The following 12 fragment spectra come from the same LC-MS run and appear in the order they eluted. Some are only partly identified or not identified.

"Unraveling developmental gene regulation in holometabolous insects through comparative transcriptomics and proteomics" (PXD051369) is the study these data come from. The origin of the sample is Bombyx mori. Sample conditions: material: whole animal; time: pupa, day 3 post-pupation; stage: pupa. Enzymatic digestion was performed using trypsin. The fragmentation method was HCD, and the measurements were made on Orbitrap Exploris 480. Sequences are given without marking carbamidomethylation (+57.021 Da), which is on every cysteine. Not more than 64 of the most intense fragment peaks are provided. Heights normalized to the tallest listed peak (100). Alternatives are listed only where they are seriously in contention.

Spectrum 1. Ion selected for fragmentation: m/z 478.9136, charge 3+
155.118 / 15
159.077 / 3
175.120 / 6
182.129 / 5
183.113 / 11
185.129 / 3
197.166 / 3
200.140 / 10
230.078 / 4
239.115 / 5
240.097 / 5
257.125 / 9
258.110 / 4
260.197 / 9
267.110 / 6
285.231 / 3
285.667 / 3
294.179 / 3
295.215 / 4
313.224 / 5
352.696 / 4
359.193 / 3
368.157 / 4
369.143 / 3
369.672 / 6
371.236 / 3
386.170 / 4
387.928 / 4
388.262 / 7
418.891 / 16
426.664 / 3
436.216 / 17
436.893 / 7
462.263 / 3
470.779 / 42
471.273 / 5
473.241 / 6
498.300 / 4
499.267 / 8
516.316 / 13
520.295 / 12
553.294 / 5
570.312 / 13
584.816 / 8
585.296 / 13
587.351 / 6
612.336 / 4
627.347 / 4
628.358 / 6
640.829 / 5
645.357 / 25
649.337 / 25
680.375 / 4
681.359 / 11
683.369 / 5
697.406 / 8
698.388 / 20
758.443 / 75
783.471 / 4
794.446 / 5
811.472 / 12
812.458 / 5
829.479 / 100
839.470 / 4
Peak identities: 697.406: y6, 520.295: y8^2 +WR, 584.816: y9^2 +E, 649.337: y10^2 +E, 267.110: b2 +HE, 369.672: b5^2 +EWR, 680.375: y6-NH3, 640.829: y10-NH3^2, 239.115: a2, 368.157: a3, 473.241: parent-NH3^3
Best hit: HEEWRPAERPK [90%]
Precursor mass error: +1.8 ppm

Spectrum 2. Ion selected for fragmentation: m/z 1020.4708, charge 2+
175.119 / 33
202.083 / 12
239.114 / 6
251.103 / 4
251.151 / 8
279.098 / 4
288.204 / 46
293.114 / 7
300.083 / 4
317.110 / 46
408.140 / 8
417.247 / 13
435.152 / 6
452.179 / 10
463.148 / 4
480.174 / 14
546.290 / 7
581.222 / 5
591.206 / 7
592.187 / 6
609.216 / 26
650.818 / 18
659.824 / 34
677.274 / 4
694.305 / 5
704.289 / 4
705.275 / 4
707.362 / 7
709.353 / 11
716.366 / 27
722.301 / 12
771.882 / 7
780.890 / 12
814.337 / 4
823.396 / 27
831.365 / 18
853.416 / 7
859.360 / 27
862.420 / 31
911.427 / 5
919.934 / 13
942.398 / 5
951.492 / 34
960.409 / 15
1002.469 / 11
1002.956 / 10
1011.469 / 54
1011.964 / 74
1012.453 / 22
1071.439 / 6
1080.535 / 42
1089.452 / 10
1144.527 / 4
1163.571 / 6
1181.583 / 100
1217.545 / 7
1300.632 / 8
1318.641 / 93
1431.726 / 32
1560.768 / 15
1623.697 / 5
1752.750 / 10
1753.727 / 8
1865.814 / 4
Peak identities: 175.119: y1 +R, 288.204: y2 +I, 417.247: y3 +E, 546.290: y4 +E, 709.353: y5 +Y, 823.396: y6 +N, 951.492: y7 +K, 1080.535: y8 +E, 1181.583: y9 +T, 1318.641: y10 +H, 659.824: y10^2, 1431.726: y11 +L, 716.366: y11^2, 1560.768: y12 +E, 780.890: y12^2, 862.420: y13^2 +Y, 919.934: y14^2 +D, 202.083: b2 +SN, 317.110: b3 +D, 480.174: b4 +Y, 609.216: b5 +E, 722.301: b6 +L, 859.360: b7 +H, 960.409: b8 +T, 1089.452: b9 +E, 1217.545: b10 +K, 1623.697: b13 +NYE, 1752.750: b14 +E, 1865.814: b15 +I, 1163.571: y9-H2O, 1300.632: y10-H2O, 650.818: y10-H2O^2, 707.362: y11-H2O^2, 771.882: y12-H2O^2, 853.416: y13-H2O^2, 911.427: y14-NH3^2, 300.083: b3-NH3, 463.148: b4-NH3, 591.206: b5-H2O, 592.187: b5-NH3, 704.289: b6-H2O, 705.275: b6-NH3, 942.398: b8-H2O, 1071.439: b9-H2O, 452.179: a4, 581.222: a5, 694.305: a6, 831.365: a7, 1011.469: parent-H2O^2, 1011.964: parent-NH3^2, 239.114: int HT, 251.103: int DY-CO, 251.151: int LH, 279.098: int DY, 293.114: int YE, 408.140: int DYE
Best hit: SNDYELHTEKNYEEIR [99%]
Precursor mass error: +1.9 ppm

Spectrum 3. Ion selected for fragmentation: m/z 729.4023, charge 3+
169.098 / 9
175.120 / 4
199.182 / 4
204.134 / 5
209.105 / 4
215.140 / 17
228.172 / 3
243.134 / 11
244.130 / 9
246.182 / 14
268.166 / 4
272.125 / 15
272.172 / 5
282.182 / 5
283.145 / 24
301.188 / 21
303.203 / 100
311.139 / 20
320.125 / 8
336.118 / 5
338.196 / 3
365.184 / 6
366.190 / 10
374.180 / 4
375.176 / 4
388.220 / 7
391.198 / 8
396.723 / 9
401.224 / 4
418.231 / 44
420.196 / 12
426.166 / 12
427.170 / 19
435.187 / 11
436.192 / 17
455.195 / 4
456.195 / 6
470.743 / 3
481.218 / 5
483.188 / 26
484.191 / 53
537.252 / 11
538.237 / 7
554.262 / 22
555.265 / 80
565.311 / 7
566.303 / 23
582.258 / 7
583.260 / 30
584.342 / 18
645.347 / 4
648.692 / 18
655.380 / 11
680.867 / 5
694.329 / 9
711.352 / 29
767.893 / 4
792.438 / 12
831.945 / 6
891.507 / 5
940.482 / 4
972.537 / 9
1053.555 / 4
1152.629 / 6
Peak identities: 204.134: y2 +GK, 301.188: y3 +P, 388.220: y4 +S, 584.342: y6 +PV, 655.380: y7 +A, 792.438: y8 +H, 396.723: y8^2, 891.507: y9 +V, 767.893: y15^2, 831.945: y16^2 +K, 972.537: y19^2 +PAL, 648.692: y19^3, 243.134: b2 +IE, 215.140: a2
Best hit: IEPALKEENSALVHAPVSPGK [99%]
Precursor mass error: +4.9 ppm

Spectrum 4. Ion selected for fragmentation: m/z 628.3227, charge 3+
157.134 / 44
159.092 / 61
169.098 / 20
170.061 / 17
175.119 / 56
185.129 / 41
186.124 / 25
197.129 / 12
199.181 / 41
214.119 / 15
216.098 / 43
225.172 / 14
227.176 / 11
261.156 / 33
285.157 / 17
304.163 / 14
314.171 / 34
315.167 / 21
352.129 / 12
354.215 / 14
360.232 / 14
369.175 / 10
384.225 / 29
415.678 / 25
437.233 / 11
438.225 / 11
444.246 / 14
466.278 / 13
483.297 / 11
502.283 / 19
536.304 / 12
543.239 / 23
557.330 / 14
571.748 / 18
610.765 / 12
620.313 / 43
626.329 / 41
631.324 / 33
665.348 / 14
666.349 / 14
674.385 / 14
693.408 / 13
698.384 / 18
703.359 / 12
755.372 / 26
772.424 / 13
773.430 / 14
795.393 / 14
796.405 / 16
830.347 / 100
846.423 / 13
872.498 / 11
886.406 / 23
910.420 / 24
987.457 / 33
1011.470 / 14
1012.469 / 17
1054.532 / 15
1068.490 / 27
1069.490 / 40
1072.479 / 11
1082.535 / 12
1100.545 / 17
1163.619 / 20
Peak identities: 175.119: y1 +R, 466.278: y3 +YK, 693.408: y5 +QV, 1163.619: y10, 227.176: b2 +II, 199.181: a2
Best hit: IISM[Oxidation]QMGGDLQQVYKR [50%]; or IISMQM[Oxidation]GGDLQQVYKR [40%]
Same sequence; the site is what is uncertain.

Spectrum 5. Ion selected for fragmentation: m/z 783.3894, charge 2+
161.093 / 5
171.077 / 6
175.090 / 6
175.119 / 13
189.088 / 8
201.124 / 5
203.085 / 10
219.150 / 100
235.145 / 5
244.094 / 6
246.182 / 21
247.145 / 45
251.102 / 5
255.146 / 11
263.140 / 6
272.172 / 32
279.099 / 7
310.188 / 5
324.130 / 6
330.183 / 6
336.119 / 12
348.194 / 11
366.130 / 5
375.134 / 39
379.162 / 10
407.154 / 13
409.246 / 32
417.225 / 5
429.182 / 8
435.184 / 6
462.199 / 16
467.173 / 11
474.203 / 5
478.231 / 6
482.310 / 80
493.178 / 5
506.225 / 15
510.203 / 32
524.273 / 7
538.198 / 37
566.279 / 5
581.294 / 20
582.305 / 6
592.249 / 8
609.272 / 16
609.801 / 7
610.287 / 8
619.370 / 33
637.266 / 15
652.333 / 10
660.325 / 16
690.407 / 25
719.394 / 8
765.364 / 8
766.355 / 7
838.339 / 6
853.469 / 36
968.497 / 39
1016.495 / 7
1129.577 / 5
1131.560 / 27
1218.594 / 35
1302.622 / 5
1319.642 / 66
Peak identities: 175.119: y1 +R, 272.172: y2 +P, 482.310: y4 +PI, 619.370: y5 +H, 690.407: y6 +A, 853.469: y7 +Y, 968.497: y8 +D, 1131.560: y9 +Y, 566.279: y9^2, 1218.594: y10 +S, 609.801: y10^2, 1319.642: y11 +T, 660.325: y11^2, 247.145: b2 +FV, 348.194: b3 +T, 255.146: y2-NH3, 1302.622: y11-NH3, 330.183: b3-H2O, 219.150: a2, 161.093: int TS-CO, 171.077: int TS-H2O, 189.088: int TS, 201.124: int VT, 251.102: int SY, 279.099: int YD, 366.130: int SYD
Best hit: FVTSYDYAHPIPR [99%]
Precursor mass error: -2.0 ppm

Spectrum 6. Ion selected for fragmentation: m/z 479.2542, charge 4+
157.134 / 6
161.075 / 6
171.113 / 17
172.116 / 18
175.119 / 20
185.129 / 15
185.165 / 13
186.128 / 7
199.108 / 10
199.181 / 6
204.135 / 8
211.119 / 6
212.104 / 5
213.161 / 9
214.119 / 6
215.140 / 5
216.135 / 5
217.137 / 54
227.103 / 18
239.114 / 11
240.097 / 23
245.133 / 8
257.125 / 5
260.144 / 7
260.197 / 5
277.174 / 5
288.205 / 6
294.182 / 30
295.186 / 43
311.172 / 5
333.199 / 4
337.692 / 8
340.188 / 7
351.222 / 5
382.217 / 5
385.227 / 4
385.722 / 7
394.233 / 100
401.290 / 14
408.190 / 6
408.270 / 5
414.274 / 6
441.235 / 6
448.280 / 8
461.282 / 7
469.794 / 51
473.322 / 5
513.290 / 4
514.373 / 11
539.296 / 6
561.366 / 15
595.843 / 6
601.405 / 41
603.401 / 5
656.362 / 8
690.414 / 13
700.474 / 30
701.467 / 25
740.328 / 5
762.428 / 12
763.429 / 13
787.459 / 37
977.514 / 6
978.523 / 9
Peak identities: 175.119: y1 +R, 473.322: y4 +GLK, 351.222: y6^2 +VE, 513.290: y9-H2O^2, 740.328: b7-H2O
Best hit: EGEKAENIENVVEGLKR [60%]; or anything else [40%]

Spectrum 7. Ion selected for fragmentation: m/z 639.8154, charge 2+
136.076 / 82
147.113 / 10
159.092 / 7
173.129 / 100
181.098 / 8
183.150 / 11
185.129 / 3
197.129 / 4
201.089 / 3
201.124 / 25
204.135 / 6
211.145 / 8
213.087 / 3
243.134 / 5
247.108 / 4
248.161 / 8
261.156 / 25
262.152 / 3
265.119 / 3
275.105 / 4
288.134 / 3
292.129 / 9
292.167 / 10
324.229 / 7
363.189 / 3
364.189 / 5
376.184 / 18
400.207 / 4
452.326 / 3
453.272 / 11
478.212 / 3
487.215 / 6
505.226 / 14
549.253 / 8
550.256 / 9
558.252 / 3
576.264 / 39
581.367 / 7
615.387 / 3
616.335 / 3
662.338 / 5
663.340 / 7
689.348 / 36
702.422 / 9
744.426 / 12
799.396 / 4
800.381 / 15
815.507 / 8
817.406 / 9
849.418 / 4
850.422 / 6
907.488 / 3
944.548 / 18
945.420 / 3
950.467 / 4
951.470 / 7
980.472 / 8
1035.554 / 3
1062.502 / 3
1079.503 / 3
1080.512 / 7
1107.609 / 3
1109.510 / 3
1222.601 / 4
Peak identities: 147.113: y1 +K, 248.161: y2 +T, 363.189: y3 +D, 478.212: y4 +D, 549.253: y5 +A, 662.338: y6 +I, 201.124: b2 +SL, 173.129: a2, 159.092: imm(W)
Best hit: SLETWIADDTK [99%]
Precursor mass error: +1.8 ppm

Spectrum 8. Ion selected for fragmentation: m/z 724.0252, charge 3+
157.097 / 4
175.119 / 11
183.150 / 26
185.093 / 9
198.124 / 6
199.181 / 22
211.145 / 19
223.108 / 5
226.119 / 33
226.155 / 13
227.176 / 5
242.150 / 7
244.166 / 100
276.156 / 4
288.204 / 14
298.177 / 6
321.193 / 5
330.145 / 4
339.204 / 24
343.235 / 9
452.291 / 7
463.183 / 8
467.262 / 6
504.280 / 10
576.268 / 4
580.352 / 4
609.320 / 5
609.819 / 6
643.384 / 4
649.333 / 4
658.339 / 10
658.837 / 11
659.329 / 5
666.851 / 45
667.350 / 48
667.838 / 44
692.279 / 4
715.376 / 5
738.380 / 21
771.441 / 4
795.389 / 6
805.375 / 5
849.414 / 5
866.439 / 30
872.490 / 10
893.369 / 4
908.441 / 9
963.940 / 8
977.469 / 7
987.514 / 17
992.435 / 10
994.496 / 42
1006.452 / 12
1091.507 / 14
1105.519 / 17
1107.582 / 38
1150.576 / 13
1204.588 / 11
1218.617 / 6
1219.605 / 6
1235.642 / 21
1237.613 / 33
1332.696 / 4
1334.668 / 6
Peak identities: 276.156: y2 +EK, 795.389: y6, 227.176: b2 +II, 963.940: y16-NH3^2, 199.181: a2
Best hit: IIQADFSEDDKIYENIEK [60%]; or anything else [40%]
Likely also present: LPQLQQAYSELR (2+), giving 175.119: y1, 211.145: b2, 288.204: y2, 339.204: b3, 504.280: y4, 738.380: y6, 866.439: y7, 994.496: y8, 1107.582: y9, 1235.642: y10, 1332.696: y11

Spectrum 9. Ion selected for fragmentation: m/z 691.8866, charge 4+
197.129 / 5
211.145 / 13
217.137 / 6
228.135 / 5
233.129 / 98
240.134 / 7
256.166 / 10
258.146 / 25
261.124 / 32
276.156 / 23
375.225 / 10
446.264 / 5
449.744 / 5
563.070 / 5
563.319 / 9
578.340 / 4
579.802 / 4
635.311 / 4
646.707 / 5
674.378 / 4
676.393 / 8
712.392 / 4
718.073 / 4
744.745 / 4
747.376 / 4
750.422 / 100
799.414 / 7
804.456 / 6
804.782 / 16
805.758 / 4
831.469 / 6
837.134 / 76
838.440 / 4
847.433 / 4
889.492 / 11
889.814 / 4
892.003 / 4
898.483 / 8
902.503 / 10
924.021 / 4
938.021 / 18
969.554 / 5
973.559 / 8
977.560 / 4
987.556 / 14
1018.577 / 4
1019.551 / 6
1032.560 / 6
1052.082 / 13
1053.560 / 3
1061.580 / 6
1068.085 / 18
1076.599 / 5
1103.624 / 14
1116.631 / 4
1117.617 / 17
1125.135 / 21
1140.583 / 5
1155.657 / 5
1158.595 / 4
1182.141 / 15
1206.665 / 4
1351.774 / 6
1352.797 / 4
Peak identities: 276.156: y2 +EK, 375.225: y3 +V, 446.264: y4 +A, 902.503: y8, 1155.657: y10 +PR, 578.340: y10^2, 1351.774: y12 +PV, 676.393: y12^2, 969.554: y17^2, 646.707: y17^3, 1076.599: y19^2 +VD, 718.073: y19^3, 1125.135: y20^2 +P, 750.422: y20^3, 1206.665: y21^2 +Y, 804.782: y21^3, 837.134: y22^3 +P, 256.166: b3 +VGV, 258.146: y2-H2O, 1068.085: y19-NH3^2, 1116.631: y20-NH3^2, 1053.560: b19-NH3^2, 197.129: int VP, 233.129: int PY-CO, 261.124: int PY
Best hit: VGVPYPVDRPYAVPVPRPYPVAVEK [99%]
Precursor mass error: +2.2 ppm

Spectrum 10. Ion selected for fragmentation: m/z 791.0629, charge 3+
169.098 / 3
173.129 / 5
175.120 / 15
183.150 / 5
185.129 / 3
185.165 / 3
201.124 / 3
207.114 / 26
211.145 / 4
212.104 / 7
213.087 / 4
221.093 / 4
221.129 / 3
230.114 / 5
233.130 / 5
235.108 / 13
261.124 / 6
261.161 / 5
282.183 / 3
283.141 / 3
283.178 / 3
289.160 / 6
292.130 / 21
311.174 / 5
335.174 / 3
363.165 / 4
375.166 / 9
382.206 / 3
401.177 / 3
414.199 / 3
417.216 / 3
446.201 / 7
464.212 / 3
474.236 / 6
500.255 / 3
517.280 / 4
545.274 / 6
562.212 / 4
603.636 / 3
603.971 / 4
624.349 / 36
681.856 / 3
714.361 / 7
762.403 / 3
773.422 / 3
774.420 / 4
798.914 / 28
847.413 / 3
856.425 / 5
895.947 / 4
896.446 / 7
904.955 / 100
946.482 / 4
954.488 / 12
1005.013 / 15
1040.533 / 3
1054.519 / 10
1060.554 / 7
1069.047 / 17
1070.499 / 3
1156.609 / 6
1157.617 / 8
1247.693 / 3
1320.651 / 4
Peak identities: 175.120: y1 +R, 1247.693: y12, 624.349: y12^2, 681.856: y13^2 +D, 798.914: y15^2 +SF, 856.425: y16^2 +D, 904.955: y17^2 +P, 954.488: y18^2 +V, 1005.013: y19^2 +T, 1040.533: y20^2 +A, 1069.047: y21^2 +G, 235.108: b2 +AY, 292.130: b3 +G, 363.165: b4 +A, 464.212: b5 +T, 1060.554: y10-NH3, 895.947: y17-H2O^2, 896.446: y17-NH3^2, 446.201: b5-H2O, 545.274: b6-H2O, 207.114: a2, 335.174: a4, 173.129: int TV-CO, 201.124: int TV, 212.104: int GAT-H2O, 213.087: int PD, 221.093: int YG, 230.114: int GAT
Best hit: AYGATVPDSFDGLGAAVGEVYRR [90%]
Precursor mass error: +2.7 ppm

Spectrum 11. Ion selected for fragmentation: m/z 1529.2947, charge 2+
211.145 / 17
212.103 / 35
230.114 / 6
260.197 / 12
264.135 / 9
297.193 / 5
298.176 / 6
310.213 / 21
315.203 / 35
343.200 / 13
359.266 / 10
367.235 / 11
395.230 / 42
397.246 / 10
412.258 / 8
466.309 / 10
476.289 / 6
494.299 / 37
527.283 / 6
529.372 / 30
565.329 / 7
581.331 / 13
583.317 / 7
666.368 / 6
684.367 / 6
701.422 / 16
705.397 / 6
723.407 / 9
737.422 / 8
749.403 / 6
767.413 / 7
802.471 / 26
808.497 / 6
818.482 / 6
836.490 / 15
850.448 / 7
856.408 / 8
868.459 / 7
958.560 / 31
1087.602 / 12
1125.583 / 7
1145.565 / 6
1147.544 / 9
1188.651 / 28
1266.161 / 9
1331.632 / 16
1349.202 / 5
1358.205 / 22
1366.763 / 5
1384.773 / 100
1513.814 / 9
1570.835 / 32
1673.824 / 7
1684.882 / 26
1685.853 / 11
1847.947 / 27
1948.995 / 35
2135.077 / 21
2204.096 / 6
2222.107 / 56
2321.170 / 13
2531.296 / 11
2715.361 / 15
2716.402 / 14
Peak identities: 260.197: y2 +IK, 359.266: y3 +V, 529.372: y5 +GL, 701.422: y7 +GD, 802.471: y8 +T, 958.560: y10 +GV, 1087.602: y11 +E, 1188.651: y12 +T, 1384.773: y14 +PV, 1513.814: y15 +E, 1570.835: y16 +G, 1684.882: y17 +N, 1847.947: y18 +Y, 1948.995: y19 +T, 2135.077: y20 +W, 2222.107: y21 +S, 2321.170: y22 +V, 2531.296: y24 +PL, 1266.161: y24^2, 1358.205: y26^2 +PS, 230.114: b3 +ATG, 343.200: b4 +I, 527.283: b6 +PS, 737.422: b8 +PL, 836.490: b9 +V, 1673.824: b16, 1366.763: y14-H2O, 2204.096: y21-H2O, 1349.202: y26-H2O^2, 212.103: b3-H2O, 818.482: b9-H2O, 315.203: a4, 808.497: a9, 211.145: int IP, 298.176: int IPS, 310.213: int PLV, 395.230: int IPSP, 397.246: int SPLV, 494.299: int PSPLV, 581.331: int PSPLVS
Best hit: ATGIPSPLVSWTYNGEPVTEGVTGDGLVIK [99%]
Precursor mass error: +1.4 ppm

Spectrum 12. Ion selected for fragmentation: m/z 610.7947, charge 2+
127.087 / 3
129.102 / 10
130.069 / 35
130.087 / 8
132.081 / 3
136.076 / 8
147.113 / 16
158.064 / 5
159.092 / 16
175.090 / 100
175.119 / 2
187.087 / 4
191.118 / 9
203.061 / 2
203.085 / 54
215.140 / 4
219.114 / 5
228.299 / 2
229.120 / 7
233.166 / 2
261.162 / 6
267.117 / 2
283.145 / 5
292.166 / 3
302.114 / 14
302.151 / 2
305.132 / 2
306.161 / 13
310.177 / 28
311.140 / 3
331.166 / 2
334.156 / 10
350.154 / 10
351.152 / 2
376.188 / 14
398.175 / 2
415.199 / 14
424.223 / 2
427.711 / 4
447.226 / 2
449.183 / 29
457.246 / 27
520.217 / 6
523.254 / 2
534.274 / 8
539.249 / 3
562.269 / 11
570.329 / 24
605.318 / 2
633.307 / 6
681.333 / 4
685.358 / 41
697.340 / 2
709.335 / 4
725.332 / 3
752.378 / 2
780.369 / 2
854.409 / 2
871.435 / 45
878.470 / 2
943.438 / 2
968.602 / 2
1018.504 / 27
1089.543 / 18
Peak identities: 147.113: y1 +K, 310.177: y2 +Y, 457.246: y3 +F, 570.329: y4 +L, 685.358: y5 +D, 871.435: y6 +W, 1018.504: y7 +F, 1089.543: y8 +A, 203.085: b2 +MA, 350.154: b3 +F, 129.102: y1-H2O, 130.087: y1-NH3, 292.166: y2-H2O, 854.409: y6-NH3, 427.711: y6-NH3^2, 175.090: a2, 191.118: int AF-CO, 219.114: int AF, 229.120: int DL, 233.166: int LF-CO, 261.162: int LF, 283.145: int FY-CO, 302.114: int WD, 306.161: int FW-CO, 311.140: int FY, 334.156: int FW, 376.188: int DLF, 415.199: int WDL, 424.223: int LFY, 449.183: int FWD, 520.217: int AFWD, 539.249: int DLFY, 562.269: int FWDL, 136.076: imm(Y), 159.092: imm(W)
Best hit: MAFWDLFYK [99%]
Precursor mass error: +1.0 ppm